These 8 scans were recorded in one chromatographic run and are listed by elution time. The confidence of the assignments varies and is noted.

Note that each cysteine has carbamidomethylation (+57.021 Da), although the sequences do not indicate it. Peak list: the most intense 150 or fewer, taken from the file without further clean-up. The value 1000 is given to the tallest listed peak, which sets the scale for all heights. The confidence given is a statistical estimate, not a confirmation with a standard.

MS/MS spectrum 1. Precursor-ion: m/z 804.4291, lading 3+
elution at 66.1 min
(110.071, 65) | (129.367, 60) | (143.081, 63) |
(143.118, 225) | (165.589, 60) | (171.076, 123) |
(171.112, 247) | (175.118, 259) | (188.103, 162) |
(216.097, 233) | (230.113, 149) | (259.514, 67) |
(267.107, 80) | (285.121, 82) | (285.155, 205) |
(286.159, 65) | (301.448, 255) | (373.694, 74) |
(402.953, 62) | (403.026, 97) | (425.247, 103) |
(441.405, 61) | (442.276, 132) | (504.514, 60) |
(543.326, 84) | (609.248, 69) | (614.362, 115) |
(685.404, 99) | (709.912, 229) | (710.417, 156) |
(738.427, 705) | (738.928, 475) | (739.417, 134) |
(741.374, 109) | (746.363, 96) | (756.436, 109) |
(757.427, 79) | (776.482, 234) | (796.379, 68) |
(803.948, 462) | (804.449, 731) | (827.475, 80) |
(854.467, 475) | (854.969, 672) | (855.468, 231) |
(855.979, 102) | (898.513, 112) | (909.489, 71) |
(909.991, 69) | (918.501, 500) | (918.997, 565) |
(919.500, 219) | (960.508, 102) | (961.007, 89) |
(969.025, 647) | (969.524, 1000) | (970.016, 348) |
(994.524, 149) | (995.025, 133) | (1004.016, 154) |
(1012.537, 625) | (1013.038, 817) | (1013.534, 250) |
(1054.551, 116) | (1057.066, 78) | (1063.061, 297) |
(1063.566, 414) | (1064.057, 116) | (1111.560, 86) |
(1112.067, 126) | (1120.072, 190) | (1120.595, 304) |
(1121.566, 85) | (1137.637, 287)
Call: LGNVNAKASQAGQTALM[Oxidation]LAVSHGR as its M+1 isotope
Posterior probability: 0.50
Other possibilities: other (0.50)
Precursor neutral mass: 2410.265 Da (M+1 peak)
Ions assigned:
| m/z | ion |
|---|---|
| 175.12 | y1 |
| 739.42 | y7 |
| 171.11 | b2 |
| 285.16 | b3 |
| 1054.55 | b11 |
| 1012.54 | b21-H2O^2+ |
| 143.12 | a2 |
| 110.07 | H immonium |
| 286.16 | b3 iso1 |
| 1013.04 | b21-H2O^2+ iso1 |
| 1013.53 | b21-H2O^2+ iso2 |

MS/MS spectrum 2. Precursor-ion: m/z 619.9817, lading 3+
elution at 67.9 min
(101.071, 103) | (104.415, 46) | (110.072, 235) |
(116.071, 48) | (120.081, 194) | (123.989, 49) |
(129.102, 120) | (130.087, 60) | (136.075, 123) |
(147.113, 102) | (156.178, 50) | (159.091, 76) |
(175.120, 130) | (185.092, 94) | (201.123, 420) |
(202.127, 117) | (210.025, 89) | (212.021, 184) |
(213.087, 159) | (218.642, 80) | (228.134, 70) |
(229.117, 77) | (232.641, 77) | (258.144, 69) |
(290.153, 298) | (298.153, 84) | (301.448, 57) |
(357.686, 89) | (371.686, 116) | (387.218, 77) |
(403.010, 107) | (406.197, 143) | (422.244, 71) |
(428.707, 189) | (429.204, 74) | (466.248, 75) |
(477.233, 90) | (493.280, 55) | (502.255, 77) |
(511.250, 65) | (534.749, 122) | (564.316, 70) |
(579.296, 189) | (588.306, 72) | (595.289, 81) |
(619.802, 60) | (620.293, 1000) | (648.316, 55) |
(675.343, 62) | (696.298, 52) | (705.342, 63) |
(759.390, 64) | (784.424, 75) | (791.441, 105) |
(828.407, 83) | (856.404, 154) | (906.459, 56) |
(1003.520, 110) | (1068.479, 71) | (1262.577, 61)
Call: RLGH[Oxidation]DFNPNVQAAFQK
Posterior probability: 0.40
Other possibilities: other (0.60)
Precursor neutral mass: 1856.923 Da
Ions assigned:
| m/z | ion |
|---|---|
| 147.11 | y1 |
| 422.24 | y3 |
| 493.28 | y4 |
| 564.32 | y5 |
| 791.44 | y7 |
| 511.25 | y13^3+ |
| 595.29 | b5 |
| 298.15 | b5^2+ |
| 371.69 | b6^2+ |
| 856.40 | b7 |
| 428.71 | b7^2+ |
| 477.23 | b8^2+ |
| 129.10 | y1-H2O |
| 130.09 | y1-NH3 |
| 258.14 | y2-NH3 |
| 675.34 | y6-NH3 |
| 828.41 | a7 |
| 290.15 | int(AAF) |
| 101.07 | Q immonium |
| 110.07 | H immonium |
| 120.08 | F immonium |

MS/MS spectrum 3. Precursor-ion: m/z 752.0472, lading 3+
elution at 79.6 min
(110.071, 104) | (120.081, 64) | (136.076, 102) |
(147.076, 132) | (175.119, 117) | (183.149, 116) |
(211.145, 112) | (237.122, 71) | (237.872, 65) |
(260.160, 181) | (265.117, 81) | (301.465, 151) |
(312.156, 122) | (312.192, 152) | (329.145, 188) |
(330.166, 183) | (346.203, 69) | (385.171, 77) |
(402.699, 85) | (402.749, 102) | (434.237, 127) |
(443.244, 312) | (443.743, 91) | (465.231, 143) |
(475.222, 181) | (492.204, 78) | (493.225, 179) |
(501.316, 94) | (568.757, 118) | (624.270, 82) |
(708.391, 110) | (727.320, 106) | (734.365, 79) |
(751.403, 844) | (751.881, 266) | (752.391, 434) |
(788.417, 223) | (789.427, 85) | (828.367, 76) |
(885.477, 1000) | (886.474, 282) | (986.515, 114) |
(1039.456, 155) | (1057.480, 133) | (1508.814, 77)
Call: GAQADHFTQTPLTPGTEVQVR as its M+1 isotope
Posterior probability: 0.90
Other possibilities: none
Theoretical neutral mass: 2252.1186 Da
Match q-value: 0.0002
Precursor neutral mass: 2253.120 Da (M+1 peak)
Ions assigned:
| m/z | ion |
|---|---|
| 175.12 | y1 |
| 501.32 | y4 |
| 788.42 | y7 |
| 885.48 | y8 |
| 443.24 | y8^2+ |
| 986.52 | y9 |
| 727.32 | b7 |
| 828.37 | b8 |
| 1057.48 | b10 |
| 434.24 | y8-H2O^2+ |
| 1508.81 | y14-H2O |
| 1039.46 | b10-H2O |
| 568.76 | b11-H2O^2+ |
| 183.15 | int(PL-CO) |
| 211.15 | int(PL) |
| 312.16 | int(TEV-H2O) |
| 312.19 | int(TPL) |
| 330.17 | int(TEV) |
| 385.17 | int(PGTE) |
| 110.07 | H immonium |
| 120.08 | F immonium |
| 443.74 | y8^2+ iso1 |
| 789.43 | y7 iso1 |
| 886.47 | y8 iso1 |

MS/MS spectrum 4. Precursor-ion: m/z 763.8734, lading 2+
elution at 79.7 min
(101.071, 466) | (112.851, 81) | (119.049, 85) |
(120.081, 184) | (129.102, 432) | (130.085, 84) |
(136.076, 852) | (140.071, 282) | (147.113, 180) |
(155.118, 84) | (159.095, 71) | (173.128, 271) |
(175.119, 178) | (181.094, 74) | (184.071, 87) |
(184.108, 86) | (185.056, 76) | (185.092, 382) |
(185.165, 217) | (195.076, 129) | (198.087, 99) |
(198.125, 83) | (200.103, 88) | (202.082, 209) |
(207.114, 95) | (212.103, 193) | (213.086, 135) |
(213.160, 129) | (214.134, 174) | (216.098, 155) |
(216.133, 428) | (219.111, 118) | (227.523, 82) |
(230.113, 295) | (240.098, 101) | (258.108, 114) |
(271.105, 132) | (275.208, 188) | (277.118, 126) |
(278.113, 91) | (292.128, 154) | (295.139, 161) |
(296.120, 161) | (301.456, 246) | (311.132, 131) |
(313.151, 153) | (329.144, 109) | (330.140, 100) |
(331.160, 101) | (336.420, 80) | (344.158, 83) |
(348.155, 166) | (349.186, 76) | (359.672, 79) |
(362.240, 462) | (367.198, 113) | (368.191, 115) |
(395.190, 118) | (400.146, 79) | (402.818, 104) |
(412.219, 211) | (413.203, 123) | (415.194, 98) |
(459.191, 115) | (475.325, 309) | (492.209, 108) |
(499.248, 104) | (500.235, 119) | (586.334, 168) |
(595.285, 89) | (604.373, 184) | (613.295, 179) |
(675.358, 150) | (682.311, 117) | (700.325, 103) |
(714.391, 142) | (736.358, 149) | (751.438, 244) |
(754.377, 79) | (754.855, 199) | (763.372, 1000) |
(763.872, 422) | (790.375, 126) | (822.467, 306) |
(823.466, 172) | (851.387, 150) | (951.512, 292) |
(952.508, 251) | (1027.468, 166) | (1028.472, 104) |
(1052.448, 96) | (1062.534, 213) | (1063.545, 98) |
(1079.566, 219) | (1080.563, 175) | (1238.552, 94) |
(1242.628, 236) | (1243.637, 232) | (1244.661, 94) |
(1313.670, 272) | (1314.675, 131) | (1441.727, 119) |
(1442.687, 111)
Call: RTSLYDDNSWIR as its M+1 isotope
Posterior probability: 0.50
Other possibilities: other (0.50)
Precursor neutral mass: 1525.732 Da (M+1 peak)
Ions assigned:
| m/z | ion |
|---|---|
| 175.12 | y1 |
| 675.36 | y5 |
| 790.38 | y6 |
| 736.36 | b6 |
| 851.39 | b7 |
| 1052.45 | b9 |
| 1238.55 | b10 |
| 359.67 | b6-H2O^2+ |
| 754.38 | prec-H2O^2+ |
| 754.86 | prec-NH3^2+ |
| 763.37 | prec^2+ |
| 136.08 | Y immonium |
| 763.87 | prec^2+ iso1 |

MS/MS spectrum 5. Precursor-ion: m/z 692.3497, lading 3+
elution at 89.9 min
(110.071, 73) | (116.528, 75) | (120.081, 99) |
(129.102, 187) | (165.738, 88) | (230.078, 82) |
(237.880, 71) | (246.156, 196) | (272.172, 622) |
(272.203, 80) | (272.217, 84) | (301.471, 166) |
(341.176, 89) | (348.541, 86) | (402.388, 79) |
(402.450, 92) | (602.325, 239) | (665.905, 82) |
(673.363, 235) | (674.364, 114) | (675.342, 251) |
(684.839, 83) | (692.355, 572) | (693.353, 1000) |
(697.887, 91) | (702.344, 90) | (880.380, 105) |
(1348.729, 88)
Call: CDLPSRTVDTKQAQDLAR as its M+1 isotope
Posterior probability: 0.60
Other possibilities: other (0.40)
Precursor neutral mass: 2074.027 Da (M+1 peak)
Ions assigned:
| m/z | ion |
|---|---|
| 246.16 | y2 |
| 602.33 | y5 |
| 673.36 | y6 |
| 674.36 | y6 iso1 |

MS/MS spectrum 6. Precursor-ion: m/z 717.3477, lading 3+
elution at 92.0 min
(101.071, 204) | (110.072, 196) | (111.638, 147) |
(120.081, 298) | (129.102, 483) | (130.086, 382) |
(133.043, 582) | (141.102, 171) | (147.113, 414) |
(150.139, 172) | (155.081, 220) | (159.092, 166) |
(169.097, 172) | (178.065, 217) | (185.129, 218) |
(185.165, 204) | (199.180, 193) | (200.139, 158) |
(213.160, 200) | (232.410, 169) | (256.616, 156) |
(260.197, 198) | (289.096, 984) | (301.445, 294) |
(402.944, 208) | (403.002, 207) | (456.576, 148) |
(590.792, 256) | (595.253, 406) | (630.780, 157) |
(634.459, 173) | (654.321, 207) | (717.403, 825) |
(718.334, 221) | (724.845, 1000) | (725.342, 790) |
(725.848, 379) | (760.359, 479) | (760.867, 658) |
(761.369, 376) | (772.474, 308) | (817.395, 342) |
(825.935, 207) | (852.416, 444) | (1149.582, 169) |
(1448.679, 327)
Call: AGCQVIAPSDMMDGRVEAIK as its M+2 isotope
Posterior probability: 0.90
Other possibilities: none
Theoretical neutral mass: 2147.0173 Da
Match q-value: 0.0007
Precursor neutral mass: 2149.021 Da (M+2 peak)
Ions assigned:
| m/z | ion |
|---|---|
| 147.11 | y1 |
| 260.20 | y2 |
| 772.47 | y7 |
| 1149.58 | y10 |
| 1448.68 | y13 |
| 724.85 | y13^2+ |
| 760.36 | y14^2+ |
| 289.10 | b3 |
| 129.10 | y1-H2O |
| 130.09 | y1-NH3 |
| 101.07 | a2 |
| 133.04 | C(cam) immonium |
| 725.34 | y13^2+ iso1 |
| 725.85 | y13^2+ iso2 |
| 760.87 | y14^2+ iso1 |
| 761.37 | y14^2+ iso2 |

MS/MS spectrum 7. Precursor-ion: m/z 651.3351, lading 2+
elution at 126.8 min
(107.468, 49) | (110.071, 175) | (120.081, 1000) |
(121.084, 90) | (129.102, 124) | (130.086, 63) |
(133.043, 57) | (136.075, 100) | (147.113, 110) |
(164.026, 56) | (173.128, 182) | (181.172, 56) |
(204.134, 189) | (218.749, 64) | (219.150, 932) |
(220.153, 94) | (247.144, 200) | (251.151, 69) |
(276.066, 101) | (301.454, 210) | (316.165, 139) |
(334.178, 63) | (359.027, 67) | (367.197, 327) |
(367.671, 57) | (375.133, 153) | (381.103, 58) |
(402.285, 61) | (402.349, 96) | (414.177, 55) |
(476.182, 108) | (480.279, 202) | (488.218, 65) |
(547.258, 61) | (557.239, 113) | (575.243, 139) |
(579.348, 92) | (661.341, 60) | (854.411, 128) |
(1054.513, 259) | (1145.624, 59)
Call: FVSLCDVLYGK as its M+1 isotope
Posterior probability: 0.99
Other possibilities: none
Theoretical neutral mass: 1299.6533 Da
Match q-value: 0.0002
Precursor neutral mass: 1300.656 Da (M+1 peak)
Ions assigned:
| m/z | ion |
|---|---|
| 147.11 | y1 |
| 204.13 | y2 |
| 367.20 | y3 |
| 480.28 | y4 |
| 579.35 | y5 |
| 854.41 | y7 |
| 1054.51 | y9 |
| 247.14 | b2 |
| 334.18 | b3 |
| 129.10 | y1-H2O |
| 130.09 | y1-NH3 |
| 316.17 | b3-H2O |
| 219.15 | a2 |
| 276.07 | int(CD) |
| 375.13 | int(CDV) |
| 476.18 | int(SLCD) |
| 488.22 | int(LCDV) |
| 120.08 | F immonium |
| 133.04 | C(cam) immonium |
| 136.08 | Y immonium |
| 121.08 | F immonium iso1 |
| 220.15 | a2 iso1 |

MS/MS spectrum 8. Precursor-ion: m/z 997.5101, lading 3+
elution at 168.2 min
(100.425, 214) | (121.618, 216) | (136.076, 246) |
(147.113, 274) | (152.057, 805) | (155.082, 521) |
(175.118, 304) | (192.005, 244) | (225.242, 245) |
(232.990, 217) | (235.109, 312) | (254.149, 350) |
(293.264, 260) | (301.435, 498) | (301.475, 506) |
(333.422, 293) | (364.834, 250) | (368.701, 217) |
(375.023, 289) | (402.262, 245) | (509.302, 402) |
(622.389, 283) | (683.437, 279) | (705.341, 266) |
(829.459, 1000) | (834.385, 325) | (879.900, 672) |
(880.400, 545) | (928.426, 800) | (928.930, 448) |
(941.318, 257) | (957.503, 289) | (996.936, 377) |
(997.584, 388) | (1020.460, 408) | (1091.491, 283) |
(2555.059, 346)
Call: AAGVPAAGLVLITPPPLCEAAWEQECLR as its M+1 isotope
Posterior probability: 0.90
Other possibilities: none
Theoretical neutral mass: 2988.5201 Da
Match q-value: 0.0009
Precursor neutral mass: 2989.508 Da (M+1 peak)
Ions assigned:
| m/z | ion |
|---|---|
| 175.12 | y1 |
| 705.34 | y5 |
| 834.39 | y6 |
| 1020.46 | y7 |
| 1091.49 | y8 |
| 879.90 | y14^2+ |
| 928.43 | y15^2+ |
| 254.15 | int(GVP) |
| 880.40 | y14^2+ iso1 |
| 928.93 | y15^2+ iso1 |

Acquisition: In terms of species, the sample is from Sus scrofa domesticus. The proteins were cleaved with trypsin. Spectra from Q Exactive HF, fragmentation method HCD.